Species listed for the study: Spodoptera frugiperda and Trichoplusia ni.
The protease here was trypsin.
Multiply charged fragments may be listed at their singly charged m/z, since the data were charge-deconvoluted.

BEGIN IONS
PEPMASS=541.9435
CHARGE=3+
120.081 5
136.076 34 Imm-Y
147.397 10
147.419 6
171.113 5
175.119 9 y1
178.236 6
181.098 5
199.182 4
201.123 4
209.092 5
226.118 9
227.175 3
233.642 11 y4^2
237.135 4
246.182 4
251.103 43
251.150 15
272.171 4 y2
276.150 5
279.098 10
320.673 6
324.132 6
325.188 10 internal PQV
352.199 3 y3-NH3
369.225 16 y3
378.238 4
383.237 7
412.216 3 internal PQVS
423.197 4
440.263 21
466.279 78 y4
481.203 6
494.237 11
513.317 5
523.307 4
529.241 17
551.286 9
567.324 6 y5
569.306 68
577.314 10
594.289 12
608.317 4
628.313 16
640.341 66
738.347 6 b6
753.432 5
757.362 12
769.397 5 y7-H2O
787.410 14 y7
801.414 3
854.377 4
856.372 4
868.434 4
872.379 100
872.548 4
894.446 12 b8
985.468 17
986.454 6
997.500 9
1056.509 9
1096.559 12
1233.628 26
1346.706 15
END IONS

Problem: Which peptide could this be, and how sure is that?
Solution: YPQVSYVGYTPPPR
Estimated confidence: 0.99